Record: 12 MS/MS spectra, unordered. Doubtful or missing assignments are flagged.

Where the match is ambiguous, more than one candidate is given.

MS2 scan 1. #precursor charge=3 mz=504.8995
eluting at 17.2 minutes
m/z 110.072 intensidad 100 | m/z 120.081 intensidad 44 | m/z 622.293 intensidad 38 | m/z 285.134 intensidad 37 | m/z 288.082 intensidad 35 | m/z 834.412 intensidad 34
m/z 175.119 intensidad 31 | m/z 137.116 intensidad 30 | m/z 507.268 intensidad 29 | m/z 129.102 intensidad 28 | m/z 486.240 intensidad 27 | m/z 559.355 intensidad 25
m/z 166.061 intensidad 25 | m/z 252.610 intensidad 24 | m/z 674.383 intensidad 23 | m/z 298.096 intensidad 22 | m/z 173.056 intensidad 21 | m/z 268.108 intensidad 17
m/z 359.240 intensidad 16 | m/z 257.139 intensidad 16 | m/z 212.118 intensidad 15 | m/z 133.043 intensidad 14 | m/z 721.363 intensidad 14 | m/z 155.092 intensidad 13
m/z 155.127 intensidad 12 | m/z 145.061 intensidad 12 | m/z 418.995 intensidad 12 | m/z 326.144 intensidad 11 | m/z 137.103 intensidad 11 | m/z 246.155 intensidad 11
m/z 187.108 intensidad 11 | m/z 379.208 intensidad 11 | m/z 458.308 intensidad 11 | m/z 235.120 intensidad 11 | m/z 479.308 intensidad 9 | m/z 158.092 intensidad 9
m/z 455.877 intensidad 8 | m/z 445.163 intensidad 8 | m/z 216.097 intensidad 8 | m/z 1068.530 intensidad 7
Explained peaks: {"y1 +R": 175.119, "y2 +A": 246.155, "y3 +I": 359.240, "y4 +V": 458.308, "y5 +T": 559.355, "y6 +D": 674.383, "y7 +C[Carbamidomethyl]": 834.412, "y8++ +H": 486.240, "y9 +P": 1068.530, "y11+++ +HC[Carbamidomethyl]": 455.877, "b2 +FH": 285.134, "b3 +C[Carbamidomethyl]": 445.163, "y1-NH3": 158.092, "a2": 257.139, "int(PH)": 235.120, "int(HC[Carbamidomethyl])": 298.096, "imm(H)": 110.072, "imm(F)": 120.081, "imm(C(cam))": 133.043}
Interpretation: FHC[Carbamidomethyl]PHC[Carbamidomethyl]DTVIAR
Assignment confidence: 99%
Other possibilities: n/a
Intensity explained: 54%
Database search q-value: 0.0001
Protein's organism: Homo sapiens

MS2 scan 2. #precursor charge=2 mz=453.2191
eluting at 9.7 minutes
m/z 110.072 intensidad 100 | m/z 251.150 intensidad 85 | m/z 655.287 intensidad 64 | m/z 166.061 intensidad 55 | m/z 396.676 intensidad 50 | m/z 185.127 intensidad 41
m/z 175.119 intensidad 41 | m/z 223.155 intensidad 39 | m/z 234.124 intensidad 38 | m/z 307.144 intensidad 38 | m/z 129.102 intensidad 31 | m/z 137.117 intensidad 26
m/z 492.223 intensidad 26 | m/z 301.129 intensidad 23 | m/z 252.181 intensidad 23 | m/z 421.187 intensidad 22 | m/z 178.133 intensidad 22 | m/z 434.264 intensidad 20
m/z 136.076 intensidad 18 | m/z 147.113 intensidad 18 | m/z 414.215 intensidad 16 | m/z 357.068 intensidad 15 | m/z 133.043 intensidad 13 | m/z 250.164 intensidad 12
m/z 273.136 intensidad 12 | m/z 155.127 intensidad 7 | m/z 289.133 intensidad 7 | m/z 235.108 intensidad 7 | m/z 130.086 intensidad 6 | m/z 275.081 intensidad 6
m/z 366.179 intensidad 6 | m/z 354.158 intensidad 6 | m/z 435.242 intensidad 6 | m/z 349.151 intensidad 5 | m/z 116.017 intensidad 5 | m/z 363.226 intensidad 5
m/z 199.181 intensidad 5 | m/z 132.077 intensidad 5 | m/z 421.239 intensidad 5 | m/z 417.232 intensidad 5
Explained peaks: {"y1 +K": 147.113, "y2 +C[Carbamidomethyl]": 307.144, "y3 +N": 421.187, "y4 +A": 492.223, "y5 +Y": 655.287, "y6++ +H": 396.676, "b2 +LH": 251.150, "b3 +Y": 414.215, "y1-H2O": 129.102, "y1-NH3": 130.086, "y2-H2O": 289.133, "b4-H2O++": 234.124, "a2": 223.155, "int(YA)": 235.108, "int(HY-CO)": 273.136, "int(NC[Carbamidomethyl])": 275.081, "int(HY)": 301.129, "int(YAN)": 349.151, "imm(H)": 110.072, "imm(C(cam))": 133.043, "imm(Y)": 136.076}
Interpretation: LHYANC[Carbamidomethyl]K
Assignment confidence: 99%
Other possibilities: n/a
Intensity explained: 67%
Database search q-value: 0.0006
Protein's organism: Homo sapiens

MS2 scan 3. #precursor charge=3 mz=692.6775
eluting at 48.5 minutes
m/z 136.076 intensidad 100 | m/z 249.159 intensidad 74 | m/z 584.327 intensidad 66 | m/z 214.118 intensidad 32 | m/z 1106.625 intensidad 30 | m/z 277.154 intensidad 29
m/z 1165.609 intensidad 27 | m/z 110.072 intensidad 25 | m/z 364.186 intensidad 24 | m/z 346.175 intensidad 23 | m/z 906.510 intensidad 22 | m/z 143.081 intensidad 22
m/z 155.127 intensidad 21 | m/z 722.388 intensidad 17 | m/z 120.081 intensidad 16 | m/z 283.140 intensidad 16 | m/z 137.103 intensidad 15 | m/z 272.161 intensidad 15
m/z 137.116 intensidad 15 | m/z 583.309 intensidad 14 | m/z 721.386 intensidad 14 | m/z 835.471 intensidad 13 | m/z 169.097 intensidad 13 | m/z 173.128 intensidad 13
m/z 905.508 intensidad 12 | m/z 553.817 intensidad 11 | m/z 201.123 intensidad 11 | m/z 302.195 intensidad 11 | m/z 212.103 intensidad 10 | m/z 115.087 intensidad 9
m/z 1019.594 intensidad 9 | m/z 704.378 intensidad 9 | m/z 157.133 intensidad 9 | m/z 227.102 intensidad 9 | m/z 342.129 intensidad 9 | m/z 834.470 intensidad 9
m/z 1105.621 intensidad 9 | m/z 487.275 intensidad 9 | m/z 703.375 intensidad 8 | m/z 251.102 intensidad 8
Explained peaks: {"y11": 1165.609, "y11++": 583.309, "b2 +AA": 143.081, "b3 +A": 214.118, "a2": 115.087, "imm(H)": 110.072, "imm(F)": 120.081}
Interpretation: AAALGGPEDEPGAAEAHFLPR
Assignment confidence: 60%
Other possibilities: none of these [40%]

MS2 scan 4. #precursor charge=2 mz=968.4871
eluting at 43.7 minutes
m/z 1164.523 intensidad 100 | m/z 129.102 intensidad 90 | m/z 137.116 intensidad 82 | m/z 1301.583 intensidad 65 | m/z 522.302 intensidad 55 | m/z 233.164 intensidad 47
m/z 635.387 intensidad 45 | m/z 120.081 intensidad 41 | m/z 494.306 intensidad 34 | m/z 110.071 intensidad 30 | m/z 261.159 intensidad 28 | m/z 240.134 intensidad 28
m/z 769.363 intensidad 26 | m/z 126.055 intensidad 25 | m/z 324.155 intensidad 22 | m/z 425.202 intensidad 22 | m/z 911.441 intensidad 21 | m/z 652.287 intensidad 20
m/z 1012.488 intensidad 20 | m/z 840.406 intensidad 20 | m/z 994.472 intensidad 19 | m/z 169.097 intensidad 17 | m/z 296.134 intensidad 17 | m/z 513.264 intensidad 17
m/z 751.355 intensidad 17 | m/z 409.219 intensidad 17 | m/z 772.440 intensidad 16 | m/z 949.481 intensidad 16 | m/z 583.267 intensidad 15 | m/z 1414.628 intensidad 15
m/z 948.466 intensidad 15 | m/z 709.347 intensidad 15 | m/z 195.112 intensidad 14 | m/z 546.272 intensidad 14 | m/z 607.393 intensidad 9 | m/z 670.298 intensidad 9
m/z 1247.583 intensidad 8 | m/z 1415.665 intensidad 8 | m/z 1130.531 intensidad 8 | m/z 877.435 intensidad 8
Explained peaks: {"y9": 1164.523, "y10 +H": 1301.583, "b5": 522.302, "b6 +I": 635.387, "b7 +H": 772.440, "a5": 494.306, "a6": 607.393, "int(SAH)": 296.134, "int(ISAH)": 409.219, "imm(H)": 110.071}
Interpretation: IISAHIHPVC[Carbamidomethyl]SLC[Carbamidomethyl]WSR
Assignment confidence: 60%
Other possibilities: none of these [40%]

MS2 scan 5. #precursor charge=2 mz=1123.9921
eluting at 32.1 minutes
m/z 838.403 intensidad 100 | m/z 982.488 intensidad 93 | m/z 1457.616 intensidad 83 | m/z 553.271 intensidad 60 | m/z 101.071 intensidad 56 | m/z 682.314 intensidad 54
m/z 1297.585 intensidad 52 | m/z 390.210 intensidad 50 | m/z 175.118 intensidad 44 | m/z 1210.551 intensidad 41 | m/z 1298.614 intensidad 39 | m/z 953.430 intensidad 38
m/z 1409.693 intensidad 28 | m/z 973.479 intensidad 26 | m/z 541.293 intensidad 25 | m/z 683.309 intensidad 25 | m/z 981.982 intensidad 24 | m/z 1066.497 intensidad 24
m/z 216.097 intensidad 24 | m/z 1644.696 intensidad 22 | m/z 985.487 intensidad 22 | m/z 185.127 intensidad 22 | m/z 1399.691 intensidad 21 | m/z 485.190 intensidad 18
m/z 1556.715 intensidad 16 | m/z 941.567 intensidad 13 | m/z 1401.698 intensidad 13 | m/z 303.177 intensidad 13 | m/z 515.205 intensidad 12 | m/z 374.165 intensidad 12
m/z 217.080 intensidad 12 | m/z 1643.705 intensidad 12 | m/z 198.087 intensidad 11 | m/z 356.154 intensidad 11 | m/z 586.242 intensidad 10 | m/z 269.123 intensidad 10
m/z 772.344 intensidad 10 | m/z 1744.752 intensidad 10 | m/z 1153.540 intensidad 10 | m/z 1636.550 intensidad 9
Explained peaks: {"y1 +R": 175.118, "y2 +Q": 303.177, "y3 +S": 390.210, "y4 +Y": 553.271, "y5 +E": 682.314, "y7 +GV": 838.403, "y8 +D": 953.430, "y9 +L": 1066.497, "y10 +S": 1153.540, "y11 +G": 1210.551, "y12 +S": 1297.585, "y13 +C[Carbamidomethyl]": 1457.616, "y14 +V": 1556.715, "y15 +S": 1643.705, "y16 +T": 1744.752, "b4": 374.165, "b3-H2O": 269.123, "b4-H2O": 356.154, "b5-H2O": 485.190, "b6-H2O": 586.242, "b8-H2O": 772.344, "int(SQ-H2O)": 198.087, "int(SQ)": 216.097, "int(SE)": 217.080, "imm(Q)": 101.071, "y15 13C": 1644.696}
Interpretation: ASQSETSVC[Carbamidomethyl]SGSLDGVEYSQR
Assignment confidence: 99%
Other possibilities: n/a
Intensity explained: 68%
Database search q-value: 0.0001
Protein's organism: Homo sapiens

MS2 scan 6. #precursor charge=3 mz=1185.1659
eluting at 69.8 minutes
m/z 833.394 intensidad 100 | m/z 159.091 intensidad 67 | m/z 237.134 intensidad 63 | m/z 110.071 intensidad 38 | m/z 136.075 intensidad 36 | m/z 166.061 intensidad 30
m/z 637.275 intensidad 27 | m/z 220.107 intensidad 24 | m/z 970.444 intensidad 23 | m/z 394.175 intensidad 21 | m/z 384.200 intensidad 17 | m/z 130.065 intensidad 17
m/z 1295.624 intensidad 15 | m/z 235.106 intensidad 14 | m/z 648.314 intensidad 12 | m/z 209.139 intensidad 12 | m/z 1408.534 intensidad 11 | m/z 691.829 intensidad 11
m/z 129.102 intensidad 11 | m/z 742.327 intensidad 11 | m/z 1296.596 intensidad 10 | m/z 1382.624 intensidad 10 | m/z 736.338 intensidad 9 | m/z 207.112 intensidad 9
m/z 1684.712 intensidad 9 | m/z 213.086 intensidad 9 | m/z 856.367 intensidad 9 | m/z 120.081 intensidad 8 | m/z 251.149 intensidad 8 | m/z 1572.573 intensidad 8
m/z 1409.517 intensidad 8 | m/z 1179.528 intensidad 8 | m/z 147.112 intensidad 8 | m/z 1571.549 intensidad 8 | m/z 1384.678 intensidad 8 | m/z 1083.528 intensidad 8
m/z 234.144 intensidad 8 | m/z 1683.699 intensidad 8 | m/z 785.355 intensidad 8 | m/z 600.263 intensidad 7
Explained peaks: {"y1 +K": 147.112, "y2 +S": 234.144, "y3 +C[Carbamidomethyl]": 394.175, "y5 +GW": 637.275, "y6 +V": 736.338, "y7 +P": 833.394, "y8 +H": 970.444, "y9 +I": 1083.528, "y11 +PD": 1295.624, "y11++": 648.314, "y12++ +S": 691.829, "b2 +VH": 237.134, "b3 +F": 384.200, "b6 +DGW": 742.327, "b7 +N": 856.367, "b11": 1408.534, "y1-H2O": 129.102, "a2": 209.139, "int(PD)": 213.086, "int(IH)": 251.149, "int(PVGWC[Carbamidomethyl])": 600.263, "imm(H)": 110.071, "imm(F)": 120.081, "imm(Y)": 136.075, "imm(W)": 159.091}
Interpretation: VHFDGWNNC[Carbamidomethyl]YDYWIDADSPDIHPVGWC[Carbamidomethyl]SK
Assignment confidence: 99%
Other possibilities: n/a
Intensity explained: 75%
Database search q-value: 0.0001
Protein's organism: Homo sapiens

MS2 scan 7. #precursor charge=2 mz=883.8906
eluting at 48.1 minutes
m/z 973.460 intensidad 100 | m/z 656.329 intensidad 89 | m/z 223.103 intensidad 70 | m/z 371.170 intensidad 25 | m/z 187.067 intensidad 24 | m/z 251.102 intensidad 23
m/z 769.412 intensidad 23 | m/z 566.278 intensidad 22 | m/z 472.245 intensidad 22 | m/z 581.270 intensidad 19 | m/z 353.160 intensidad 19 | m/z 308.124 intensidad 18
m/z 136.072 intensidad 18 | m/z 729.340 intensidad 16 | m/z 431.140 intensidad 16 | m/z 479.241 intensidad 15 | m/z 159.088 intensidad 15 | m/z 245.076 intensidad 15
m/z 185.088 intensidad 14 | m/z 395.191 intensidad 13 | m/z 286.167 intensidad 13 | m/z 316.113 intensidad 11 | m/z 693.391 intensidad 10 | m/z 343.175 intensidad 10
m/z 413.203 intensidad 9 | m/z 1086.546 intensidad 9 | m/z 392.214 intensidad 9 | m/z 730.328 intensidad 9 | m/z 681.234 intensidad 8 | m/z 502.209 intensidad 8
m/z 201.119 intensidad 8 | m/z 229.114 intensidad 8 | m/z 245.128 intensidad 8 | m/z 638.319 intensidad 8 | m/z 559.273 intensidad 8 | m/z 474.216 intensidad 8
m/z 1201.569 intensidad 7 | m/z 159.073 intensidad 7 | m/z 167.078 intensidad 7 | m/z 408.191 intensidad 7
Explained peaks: {"y4": 392.214, "y5 +S": 479.241, "y6 +S": 566.278, "y7 +Y": 729.340, "y9 +PF": 973.460, "y10 +I": 1086.546, "y11 +D": 1201.569, "y13++ +EE": 730.328, "b2 +SY": 251.102, "b3 +G": 308.124, "b6 +EED": 681.234, "int(GEE)": 316.113, "int(PFY)": 408.191, "int(GEED)": 431.140}
Interpretation: SYGEEDIPFYSSSTGK
Assignment confidence: 99%
Other possibilities: n/a
Intensity explained: 36%
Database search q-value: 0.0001
Protein's organism: Homo sapiens

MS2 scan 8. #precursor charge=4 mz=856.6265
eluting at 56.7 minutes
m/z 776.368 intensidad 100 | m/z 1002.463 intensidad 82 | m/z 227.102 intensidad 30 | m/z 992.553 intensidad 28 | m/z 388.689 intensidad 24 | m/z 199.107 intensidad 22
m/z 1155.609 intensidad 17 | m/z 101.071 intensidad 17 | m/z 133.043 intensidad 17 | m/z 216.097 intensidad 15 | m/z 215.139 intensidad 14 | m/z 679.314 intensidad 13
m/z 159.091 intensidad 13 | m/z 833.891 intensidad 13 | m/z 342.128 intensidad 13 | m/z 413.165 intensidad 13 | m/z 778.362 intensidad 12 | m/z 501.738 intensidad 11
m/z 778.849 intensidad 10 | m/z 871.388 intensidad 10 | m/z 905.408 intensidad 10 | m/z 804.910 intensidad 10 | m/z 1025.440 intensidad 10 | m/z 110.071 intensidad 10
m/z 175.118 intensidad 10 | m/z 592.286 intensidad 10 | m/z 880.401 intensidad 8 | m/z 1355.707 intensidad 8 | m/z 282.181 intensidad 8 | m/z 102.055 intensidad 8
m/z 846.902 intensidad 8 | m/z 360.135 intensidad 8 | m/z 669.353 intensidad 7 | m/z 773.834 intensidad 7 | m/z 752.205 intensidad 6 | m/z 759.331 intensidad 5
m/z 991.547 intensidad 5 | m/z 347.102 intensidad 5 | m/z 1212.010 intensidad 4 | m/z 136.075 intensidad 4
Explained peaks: {"y1 +R": 175.118, "y5": 592.286, "y6 +S": 679.314, "y7 +P": 776.368, "y7++": 388.689, "y8 +E": 905.408, "y9 +P": 1002.463, "y9++": 501.738, "b14++": 880.401, "b12-NH3++": 773.834, "b14-H2O++": 871.388, "a1": 102.055, "a2": 215.139, "int(PE-CO)": 199.107, "int(SQ)": 216.097, "int(PE)": 227.102, "int(C[Carbamidomethyl]EG)": 347.102, "imm(Q)": 101.071, "imm(H)": 110.071, "imm(C(cam))": 133.043}
Interpretation: ELC[Carbamidomethyl]DDEKEFIHFPVC[Carbamidomethyl]EGTSQPEPSC[Carbamidomethyl]SAVR
Assignment confidence: 90%
Other possibilities: n/a
Intensity explained: 68%
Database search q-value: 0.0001
Protein's organism: Homo sapiens

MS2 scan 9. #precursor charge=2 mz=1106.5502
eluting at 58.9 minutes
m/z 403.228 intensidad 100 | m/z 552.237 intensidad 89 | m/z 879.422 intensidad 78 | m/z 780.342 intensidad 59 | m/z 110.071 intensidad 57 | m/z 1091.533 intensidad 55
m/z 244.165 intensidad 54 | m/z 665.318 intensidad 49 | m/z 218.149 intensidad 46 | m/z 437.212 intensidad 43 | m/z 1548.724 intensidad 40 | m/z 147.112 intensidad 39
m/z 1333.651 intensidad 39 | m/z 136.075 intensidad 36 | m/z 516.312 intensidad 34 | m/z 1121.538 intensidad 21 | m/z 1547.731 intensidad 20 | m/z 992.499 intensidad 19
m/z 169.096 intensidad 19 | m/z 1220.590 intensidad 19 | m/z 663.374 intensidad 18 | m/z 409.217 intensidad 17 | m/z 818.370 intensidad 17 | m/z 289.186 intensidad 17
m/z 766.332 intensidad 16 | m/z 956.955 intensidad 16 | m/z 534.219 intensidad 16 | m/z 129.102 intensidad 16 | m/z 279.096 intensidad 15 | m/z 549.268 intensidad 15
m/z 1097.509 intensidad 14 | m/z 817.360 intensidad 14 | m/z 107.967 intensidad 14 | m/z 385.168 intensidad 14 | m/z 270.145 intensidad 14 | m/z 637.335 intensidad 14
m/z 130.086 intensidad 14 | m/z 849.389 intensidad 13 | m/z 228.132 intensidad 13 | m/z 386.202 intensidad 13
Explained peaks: none made
Interpretation: none found

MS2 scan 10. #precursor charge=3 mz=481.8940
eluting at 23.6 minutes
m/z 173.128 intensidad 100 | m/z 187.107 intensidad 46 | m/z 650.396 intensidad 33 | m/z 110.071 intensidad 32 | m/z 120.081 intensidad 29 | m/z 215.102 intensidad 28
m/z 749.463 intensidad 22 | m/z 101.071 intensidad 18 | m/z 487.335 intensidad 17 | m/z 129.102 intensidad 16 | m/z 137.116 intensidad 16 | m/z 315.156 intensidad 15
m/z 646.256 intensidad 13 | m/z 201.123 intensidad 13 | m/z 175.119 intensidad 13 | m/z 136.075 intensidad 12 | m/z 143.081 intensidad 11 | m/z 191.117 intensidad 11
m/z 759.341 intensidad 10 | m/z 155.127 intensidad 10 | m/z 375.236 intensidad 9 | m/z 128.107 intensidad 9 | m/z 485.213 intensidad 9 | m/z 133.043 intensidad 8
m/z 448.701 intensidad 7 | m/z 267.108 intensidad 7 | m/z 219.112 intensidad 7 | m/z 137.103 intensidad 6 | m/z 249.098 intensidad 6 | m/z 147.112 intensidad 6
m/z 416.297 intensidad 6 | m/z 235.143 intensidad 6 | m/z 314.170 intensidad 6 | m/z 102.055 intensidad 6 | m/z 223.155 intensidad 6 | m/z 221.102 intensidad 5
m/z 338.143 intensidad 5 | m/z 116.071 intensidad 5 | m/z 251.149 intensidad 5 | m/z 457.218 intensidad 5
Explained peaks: none made
Interpretation: unknown

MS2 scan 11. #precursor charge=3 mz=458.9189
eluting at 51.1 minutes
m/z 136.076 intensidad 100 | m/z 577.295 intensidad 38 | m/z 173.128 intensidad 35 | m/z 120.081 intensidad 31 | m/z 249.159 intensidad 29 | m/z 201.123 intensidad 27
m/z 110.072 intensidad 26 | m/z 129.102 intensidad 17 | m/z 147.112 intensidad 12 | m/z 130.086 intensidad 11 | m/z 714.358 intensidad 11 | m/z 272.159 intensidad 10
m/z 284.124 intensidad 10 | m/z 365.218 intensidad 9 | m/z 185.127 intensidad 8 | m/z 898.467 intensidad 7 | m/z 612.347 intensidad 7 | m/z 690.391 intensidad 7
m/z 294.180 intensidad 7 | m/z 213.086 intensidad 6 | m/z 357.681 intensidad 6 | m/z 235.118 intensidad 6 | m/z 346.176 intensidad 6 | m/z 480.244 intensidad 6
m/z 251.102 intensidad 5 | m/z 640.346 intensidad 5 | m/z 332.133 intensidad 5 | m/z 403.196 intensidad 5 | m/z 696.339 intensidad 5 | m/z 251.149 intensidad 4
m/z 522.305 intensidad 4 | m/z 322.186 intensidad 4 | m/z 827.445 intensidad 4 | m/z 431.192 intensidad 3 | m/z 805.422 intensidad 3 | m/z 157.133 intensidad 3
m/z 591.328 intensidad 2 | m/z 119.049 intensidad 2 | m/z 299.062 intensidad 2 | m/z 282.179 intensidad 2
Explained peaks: none made
Interpretation: no reliable match

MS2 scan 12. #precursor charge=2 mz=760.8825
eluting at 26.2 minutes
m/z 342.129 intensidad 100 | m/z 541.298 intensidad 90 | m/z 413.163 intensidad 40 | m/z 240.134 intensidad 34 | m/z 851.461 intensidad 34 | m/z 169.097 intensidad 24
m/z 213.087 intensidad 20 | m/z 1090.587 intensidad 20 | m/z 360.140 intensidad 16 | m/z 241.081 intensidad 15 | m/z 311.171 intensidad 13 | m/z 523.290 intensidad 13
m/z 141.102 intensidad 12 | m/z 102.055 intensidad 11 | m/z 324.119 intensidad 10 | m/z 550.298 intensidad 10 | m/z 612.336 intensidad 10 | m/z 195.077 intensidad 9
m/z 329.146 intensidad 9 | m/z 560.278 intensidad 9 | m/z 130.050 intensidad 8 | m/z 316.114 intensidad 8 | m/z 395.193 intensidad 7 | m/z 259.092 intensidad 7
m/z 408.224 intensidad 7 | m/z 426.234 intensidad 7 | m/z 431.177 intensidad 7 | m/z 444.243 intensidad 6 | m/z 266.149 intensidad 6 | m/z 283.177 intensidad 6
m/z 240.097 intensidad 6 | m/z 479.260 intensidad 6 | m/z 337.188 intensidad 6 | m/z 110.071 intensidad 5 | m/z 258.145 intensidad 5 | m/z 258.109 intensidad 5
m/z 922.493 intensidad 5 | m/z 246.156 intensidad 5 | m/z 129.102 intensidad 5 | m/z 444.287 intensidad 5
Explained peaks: {"y4": 444.243, "y5 +P": 541.298, "y6 +A": 612.336, "y9 +PAA": 851.461, "y9++": 426.234, "y10 +A": 922.493, "y12 +PA": 1090.587, "b1 +[Acetyl]-S": 130.050, "b2 +E": 259.092, "b3 +T": 360.140, "b4 +A": 431.177, "y1-H2O": 129.102, "y2-H2O": 258.145, "y5-H2O": 523.290, "b2-H2O": 241.081, "b3-H2O": 342.129, "b4-H2O": 413.163, "a1": 102.055, "int(AP-CO)": 141.102, "int(AP)": 169.097, "int(APA)": 240.134, "int(APP)": 266.149, "int(APAA)": 311.171, "int(PAAP)": 337.188, "int(PPAE)": 395.193, "int(PAAPA)": 408.224, "int(PAAPAA)": 479.260}
Interpretation: [Acetyl]-SETAPAAPAAAPPAEK
Assignment confidence: 98%
Other possibilities: n/a
Intensity explained: 83%
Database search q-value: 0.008
Protein's organism: Homo sapiens

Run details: Sample species: Homo sapiens. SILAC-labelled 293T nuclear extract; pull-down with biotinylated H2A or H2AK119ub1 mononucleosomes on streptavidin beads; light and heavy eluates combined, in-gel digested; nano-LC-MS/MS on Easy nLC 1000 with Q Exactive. Sample details: strain: HEK293T; material: nuclear extract pull-down; extract: mononucleosome pull-down, in-gel digest; bait: H2AK119ub1 mononucleosome and unmodified H2A mononucleosome mixed. Digestion enzyme: trypsin. Instrument: Q Exactive, HCD.